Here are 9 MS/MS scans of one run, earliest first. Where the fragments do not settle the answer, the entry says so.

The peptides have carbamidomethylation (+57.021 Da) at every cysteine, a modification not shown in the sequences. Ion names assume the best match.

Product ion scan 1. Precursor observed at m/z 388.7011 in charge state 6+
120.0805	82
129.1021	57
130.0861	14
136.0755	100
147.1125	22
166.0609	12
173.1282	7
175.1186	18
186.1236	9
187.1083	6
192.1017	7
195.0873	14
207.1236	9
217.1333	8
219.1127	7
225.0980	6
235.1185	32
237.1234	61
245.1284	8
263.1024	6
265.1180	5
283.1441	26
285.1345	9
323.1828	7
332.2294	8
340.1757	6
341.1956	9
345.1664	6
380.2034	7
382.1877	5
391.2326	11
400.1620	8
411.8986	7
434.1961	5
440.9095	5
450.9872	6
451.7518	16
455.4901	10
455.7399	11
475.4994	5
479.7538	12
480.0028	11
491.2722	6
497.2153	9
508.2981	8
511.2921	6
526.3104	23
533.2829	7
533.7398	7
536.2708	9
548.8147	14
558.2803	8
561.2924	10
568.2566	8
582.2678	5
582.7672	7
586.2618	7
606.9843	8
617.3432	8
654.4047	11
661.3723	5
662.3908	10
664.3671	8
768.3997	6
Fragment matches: 147.11 (y1) | 332.23 (y3) | 526.31 (y5) | 654.40 (y6) | 548.81 (y11++) | 617.34 (y12++) | 411.90 (y12+++) | 440.91 (y13+++) | 561.29 (y16+++) | 606.98 (y17+++) | 265.12 (b2) | 129.10 (y1-H2O) | 130.09 (y1-NH3) | 237.12 (a2) | 186.12 (int(KG)) | 187.11 (int(VS)) | 195.09 (int(HG)) | 207.12 (int(PH-CO)) | 217.13 (int(FP-CO)) | 225.10 (int(SH)) | 235.12 (int(PH)) | 245.13 (int(FP)) | 263.10 (int(FD)) | 285.13 (int(HF)) | 323.18 (int(KGH)) | 380.20 (int(KGHG)) | 382.19 (int(FPH)) | 400.16 (int(HFD)) | 497.22 (int(PHFD)) | 120.08 (Imm-F) | 136.08 (Imm-Y)
Ranked matches: {"TYFPHFDVSHGSAQVKGHGKK": "99%"}
Molecular formula: C106H155N31O29 | Error: +1.0 ppm | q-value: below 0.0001 | Stretches of unproven order: T1-Y2, F3-P4, F6-V8, G11-V15, G17-H18, G19-K20

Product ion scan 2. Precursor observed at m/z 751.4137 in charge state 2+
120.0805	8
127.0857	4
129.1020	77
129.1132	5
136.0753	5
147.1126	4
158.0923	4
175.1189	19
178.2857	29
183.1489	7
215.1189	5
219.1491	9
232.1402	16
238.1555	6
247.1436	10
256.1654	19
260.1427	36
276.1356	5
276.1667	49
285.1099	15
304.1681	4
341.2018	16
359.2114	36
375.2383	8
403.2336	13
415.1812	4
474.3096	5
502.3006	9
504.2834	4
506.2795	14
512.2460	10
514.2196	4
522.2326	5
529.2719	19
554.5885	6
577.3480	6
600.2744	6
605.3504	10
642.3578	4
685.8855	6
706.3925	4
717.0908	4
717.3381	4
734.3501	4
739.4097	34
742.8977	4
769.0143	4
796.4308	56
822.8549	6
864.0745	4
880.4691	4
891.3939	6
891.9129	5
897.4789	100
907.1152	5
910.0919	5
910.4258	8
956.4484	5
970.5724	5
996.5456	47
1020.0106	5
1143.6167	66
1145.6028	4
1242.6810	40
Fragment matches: 175.12 (y1) | 232.14 (y2) | 529.27 (y5) | 642.36 (y6) | 739.41 (y7) | 796.43 (y8) | 897.48 (y9) | 996.55 (y10) | 1143.62 (y11) | 1242.68 (y12) | 260.14 (b2) | 359.21 (b3) | 506.28 (b4) | 605.35 (b5) | 706.39 (b6) | 158.09 (y1-NH3) | 512.25 (y5-NH3) | 341.20 (b3-H2O) | 742.90 (precursor-NH3++) | 219.15 (int(VF-CO)) | 247.14 (int(VF)) | 375.24 (int(KVF)) | 474.31 (int(KVFV)) | 120.08 (Imm-F) | 129.11 (Imm-R)
Ranked matches: {"MKVFVTGPLPAEGR": "99%"}
Molecular formula: C68H112N18O18S | Error: +0.4 ppm | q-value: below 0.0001 | Source protein: Glyoxylate reductase/hydroxypyruvate reductase (Grhpr, Q91Z53) | Location: 7-20 | Taxon: Mus musculus | Stretches of unproven order: M1-K2, P10-E12

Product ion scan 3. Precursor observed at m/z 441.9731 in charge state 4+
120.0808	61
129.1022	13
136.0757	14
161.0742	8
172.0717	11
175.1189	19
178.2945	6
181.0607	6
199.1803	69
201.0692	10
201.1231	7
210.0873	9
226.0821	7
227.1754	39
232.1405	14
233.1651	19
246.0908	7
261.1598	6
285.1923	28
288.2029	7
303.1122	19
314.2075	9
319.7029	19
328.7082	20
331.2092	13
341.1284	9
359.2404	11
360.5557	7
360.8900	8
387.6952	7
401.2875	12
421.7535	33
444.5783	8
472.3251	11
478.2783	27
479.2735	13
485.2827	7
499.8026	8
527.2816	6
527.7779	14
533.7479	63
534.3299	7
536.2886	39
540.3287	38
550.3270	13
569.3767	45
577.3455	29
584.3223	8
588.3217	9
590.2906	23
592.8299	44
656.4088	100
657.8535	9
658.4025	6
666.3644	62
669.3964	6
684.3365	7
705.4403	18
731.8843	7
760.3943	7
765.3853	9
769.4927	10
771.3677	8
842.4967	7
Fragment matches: 175.12 (y1) | 232.14 (y2) | 331.21 (y3) | 478.28 (y4) | 577.35 (y5) | 705.44 (y6) | 842.50 (y7) | 421.75 (y7++) | 536.29 (y9++) | 592.83 (y10++) | 666.36 (y11++) | 444.58 (y11+++) | 731.88 (y12++) | 760.39 (y13++) | 246.09 (b2) | 303.11 (b3) | 527.28 (y9-H2O++) | 527.78 (y9-NH3++) | 584.32 (y10-NH3++) | 657.85 (y11-NH3++) | 120.08 (Imm-F)
Ranked matches: {"MNGMFLNDHKVFVGR": "99%"}
Molecular formula: C78H121N23O20S2 | Error: +1.9 ppm | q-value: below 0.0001 | Source protein: Polyadenylate-binding protein (Pabpc6, Q9D4E6) | Location: 158-172 | Taxon: Mus musculus | Stretches of unproven order: M1-N2, N7-D8

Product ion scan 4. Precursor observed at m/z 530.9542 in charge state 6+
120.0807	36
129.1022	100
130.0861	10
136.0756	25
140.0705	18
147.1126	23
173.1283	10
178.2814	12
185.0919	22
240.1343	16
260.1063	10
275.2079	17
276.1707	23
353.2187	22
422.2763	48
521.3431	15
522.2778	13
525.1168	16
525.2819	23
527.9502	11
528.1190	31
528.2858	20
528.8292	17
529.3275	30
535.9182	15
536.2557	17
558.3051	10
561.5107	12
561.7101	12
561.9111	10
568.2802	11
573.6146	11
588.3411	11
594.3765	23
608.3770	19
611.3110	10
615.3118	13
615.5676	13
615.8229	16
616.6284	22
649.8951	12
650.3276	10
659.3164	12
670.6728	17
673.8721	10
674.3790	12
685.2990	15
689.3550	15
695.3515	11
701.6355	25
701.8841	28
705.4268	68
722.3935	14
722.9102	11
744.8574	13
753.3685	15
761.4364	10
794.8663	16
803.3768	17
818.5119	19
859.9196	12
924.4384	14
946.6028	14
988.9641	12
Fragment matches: 147.11 (y1) | 275.21 (y2) | 422.28 (y3) | 521.34 (y4) | 608.38 (y5) | 705.43 (y6) | 353.22 (y6++) | 818.51 (y7) | 946.60 (y8) | 594.38 (y10++) | 129.10 (y1-H2O) | 130.09 (y1-NH3) | 528.83 (y9-H2O++) | 529.33 (y9-NH3++) | 649.90 (y11-NH3++) | 685.30 (b6-H2O) | 803.38 (b14-H2O++) | 859.92 (b15-H2O++) | 924.44 (b16-H2O++) | 988.96 (b17-NH3++) | 527.95 (precursor-H2O^6) | 528.12 (precursor-NH3^6) | 185.09 (int(PS)) | 260.11 (int(MQ)) | 276.17 (int(FK)) | 120.08 (Imm-F) | 528.29 (precursor-NH3^6 M+1)
Ranked matches: {"QTMQVDEHARPQTTLEQLQKLPSVFKK": "90%"}
Molecular formula: C139H230N40O43S | Error: +1.7 ppm | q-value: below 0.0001 | Source protein: 3-ketoacyl-CoA thiolase, mitochondrial (Acaa2, Q8BWT1) | Location: 215-241 | Taxon: Mus musculus | Stretches of unproven order: Q1-Q17, L18-Q19

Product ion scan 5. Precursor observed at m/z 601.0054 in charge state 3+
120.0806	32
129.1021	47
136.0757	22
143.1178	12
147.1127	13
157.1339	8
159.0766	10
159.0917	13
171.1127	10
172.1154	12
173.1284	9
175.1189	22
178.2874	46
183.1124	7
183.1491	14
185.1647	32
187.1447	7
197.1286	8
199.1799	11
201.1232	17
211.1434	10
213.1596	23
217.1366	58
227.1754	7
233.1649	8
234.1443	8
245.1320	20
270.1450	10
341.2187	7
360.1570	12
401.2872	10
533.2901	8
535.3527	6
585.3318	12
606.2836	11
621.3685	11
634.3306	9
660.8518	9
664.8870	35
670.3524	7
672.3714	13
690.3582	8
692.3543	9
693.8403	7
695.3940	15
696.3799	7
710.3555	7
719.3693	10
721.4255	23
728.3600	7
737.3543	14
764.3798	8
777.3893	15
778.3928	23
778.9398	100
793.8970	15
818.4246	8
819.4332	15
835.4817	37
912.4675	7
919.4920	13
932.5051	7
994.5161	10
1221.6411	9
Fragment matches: 175.12 (y1) | 401.29 (y3) | 621.37 (y11++) | 664.89 (y12++) | 721.43 (y13++) | 778.94 (y14++) | 835.48 (y15++) | 245.13 (b2) | 360.16 (b3) | 692.35 (b13-NH3++) | 217.14 (a2)
Ranked matches: {"MLDISGDRGVLKDIIR": "99%"}
Molecular formula: C77H137N23O24S | Error: +0.9 ppm | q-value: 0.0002 | Source protein: Inactive peptidyl-prolyl cis-trans isomerase FKBP6 (Fkbp6, Q91XW8) | Location: 29-44 | Taxon: Mus musculus | Stretches of unproven order: G6-D13

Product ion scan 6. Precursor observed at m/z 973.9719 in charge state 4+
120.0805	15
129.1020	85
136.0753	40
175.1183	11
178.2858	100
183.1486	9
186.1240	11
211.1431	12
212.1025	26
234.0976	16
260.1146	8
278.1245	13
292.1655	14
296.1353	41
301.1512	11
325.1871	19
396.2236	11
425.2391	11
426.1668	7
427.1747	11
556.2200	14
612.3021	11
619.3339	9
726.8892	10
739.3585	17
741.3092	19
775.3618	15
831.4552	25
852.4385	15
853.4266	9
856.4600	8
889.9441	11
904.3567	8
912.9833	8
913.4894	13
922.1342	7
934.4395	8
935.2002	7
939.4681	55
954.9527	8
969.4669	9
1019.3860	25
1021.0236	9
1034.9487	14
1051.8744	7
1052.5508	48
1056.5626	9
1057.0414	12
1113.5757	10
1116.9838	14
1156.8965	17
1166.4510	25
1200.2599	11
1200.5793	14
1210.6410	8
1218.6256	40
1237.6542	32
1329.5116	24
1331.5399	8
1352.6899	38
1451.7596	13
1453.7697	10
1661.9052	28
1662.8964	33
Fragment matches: 175.12 (y1) | 739.36 (y5) | 852.44 (y6) | 939.47 (y7) | 1052.55 (y8) | 1237.65 (y10) | 619.33 (y10++) | 1352.69 (y11) | 1451.76 (y12) | 1661.91 (y14) | 831.46 (y14++) | 912.98 (y15++) | 1021.02 (y17++) | 1218.63 (y21++) | 296.14 (b3) | 427.17 (b4) | 556.22 (b5) | 741.31 (b7) | 904.36 (b8) | 1019.39 (b9) | 1166.45 (b10) | 1329.51 (b11) | 1034.95 (b18++) | 278.12 (b3-H2O) | 969.47 (precursor-H2O++++) | 183.15 (int(PL-CO)) | 186.12 (int(GK)) | 211.14 (int(PL)) | 212.10 (int(PN)) | 292.17 (int(YK)) | 301.15 (int(DGK)) | 325.19 (int(PNL)) | 396.22 (int(PNLA)) | 425.24 (int(PLVD)) | 426.17 (int(YDF)) | 120.08 (Imm-F) | 136.08 (Imm-Y) | 913.49 (y15++ M+1) | 1662.90 (y14 M+1)
Ranked matches: {"GTHMENAYDFYKPNLASEYPLVDGKLSIQCYLR": "99%"}
Molecular formula: C175H262N44O53S2 | Error: -0.4 ppm | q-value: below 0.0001 | Source protein: Hydroxymethylglutaryl-CoA synthase, mitochondrial (Hmgcs2, P54869) | Location: 232-264 | Taxon: Mus musculus | Stretches of unproven order: G1-H3, N6-A7, P13-A16, S17-E18, P20-L21, G24-K25, Q29-L32

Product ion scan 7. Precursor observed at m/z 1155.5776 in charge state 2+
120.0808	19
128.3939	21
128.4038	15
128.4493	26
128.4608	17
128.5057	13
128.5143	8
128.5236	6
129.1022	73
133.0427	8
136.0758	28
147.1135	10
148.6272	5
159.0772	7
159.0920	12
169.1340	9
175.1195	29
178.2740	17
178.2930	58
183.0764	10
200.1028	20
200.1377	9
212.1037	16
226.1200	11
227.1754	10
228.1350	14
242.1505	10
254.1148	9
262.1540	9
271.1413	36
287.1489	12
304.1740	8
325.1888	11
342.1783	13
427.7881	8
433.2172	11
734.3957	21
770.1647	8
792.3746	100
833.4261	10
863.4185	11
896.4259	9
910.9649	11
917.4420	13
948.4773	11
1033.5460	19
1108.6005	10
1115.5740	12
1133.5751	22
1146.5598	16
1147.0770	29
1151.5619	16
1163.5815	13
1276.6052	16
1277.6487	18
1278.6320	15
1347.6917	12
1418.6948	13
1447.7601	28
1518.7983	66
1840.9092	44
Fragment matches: 175.12 (y1) | 734.40 (y6) | 1033.55 (y9) | 1447.76 (y13) | 1518.80 (y14) | 304.17 (b2) | 433.22 (b3) | 792.37 (b6) | 863.42 (b7) | 287.15 (b2-NH3) | 1147.08 (precursor-NH3++) | 120.08 (Imm-F)
Ranked matches: {"FREMLDATALEAVEQQFGVR": "90%"}
Molecular formula: C101H160N28O32S | Error: -2.9 ppm | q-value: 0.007 | Source protein: Protein kintoun (Dnaaf2, Q8BPI1) | Location: 159-178 | Taxon: Mus musculus | Stretches of unproven order: F1-R2, M4-D6, T8-E11, A12-E14, Q15-V19

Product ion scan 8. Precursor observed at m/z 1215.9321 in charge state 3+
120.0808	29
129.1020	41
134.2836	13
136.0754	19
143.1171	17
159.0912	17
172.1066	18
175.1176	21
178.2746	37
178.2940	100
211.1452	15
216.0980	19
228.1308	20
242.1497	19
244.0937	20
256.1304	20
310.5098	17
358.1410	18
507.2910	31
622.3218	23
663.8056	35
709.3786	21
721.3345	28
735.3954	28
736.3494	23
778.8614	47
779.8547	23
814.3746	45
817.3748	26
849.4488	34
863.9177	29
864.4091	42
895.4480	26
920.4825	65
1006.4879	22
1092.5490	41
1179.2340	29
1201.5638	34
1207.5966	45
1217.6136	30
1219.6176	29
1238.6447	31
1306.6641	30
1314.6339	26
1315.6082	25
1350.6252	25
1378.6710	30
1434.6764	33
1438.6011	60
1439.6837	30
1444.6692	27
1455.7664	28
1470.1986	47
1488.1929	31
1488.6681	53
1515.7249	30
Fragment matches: 175.12 (y1) | 735.40 (y7) | 1092.55 (y11) | 1207.60 (y12) | 1306.66 (y13) | 211.15 (b2) | 709.38 (b8) | 895.45 (b10)
Ranked matches: {"LPGEGAALADACEAMVAVMAALGVAVDGGKDSLSMAAR": "60%"}

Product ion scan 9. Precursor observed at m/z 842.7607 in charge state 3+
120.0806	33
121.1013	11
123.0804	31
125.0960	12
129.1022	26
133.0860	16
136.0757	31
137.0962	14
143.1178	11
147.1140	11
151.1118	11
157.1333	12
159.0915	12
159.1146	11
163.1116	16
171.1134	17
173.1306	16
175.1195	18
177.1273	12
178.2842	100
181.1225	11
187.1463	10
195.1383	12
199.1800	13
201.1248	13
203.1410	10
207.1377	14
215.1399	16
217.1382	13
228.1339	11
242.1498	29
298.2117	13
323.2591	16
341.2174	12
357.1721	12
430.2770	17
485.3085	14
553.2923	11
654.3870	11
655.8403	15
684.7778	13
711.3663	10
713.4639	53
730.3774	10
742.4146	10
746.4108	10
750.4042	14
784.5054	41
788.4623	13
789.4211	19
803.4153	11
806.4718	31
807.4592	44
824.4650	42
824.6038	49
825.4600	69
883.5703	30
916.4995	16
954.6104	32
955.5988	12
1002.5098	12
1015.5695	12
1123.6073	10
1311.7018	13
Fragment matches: 175.12 (y1) | 430.28 (y4) | 713.46 (y7) | 784.51 (y8) | 883.57 (y9) | 954.61 (y10) | 120.08 (Imm-F) | 136.08 (Imm-Y)
Ranked matches: {"YCTFNDDIQGTASVAVAGLLAALR": "90%"}
Molecular formula: C110H176N30O36S | Error: +0.7 ppm | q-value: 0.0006 | Source protein: NADP-dependent malic enzyme (Me1, P06801) | Location: 263-286 | Taxon: Mus musculus | Stretches of unproven order: Y1-V14, G18-L20, A21-L23

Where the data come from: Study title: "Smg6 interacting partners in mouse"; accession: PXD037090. Species: Mus musculus. Sample conditions: material: chromatoid body from testis; genotype: Smg6 germ-cell conditional knockout (Ngn3-Cre); extract: DDX4 immunoprecipitation (chromatoid body isolation). Digestion was done with trypsin. Measured on LTQ Orbitrap Elite (HCD).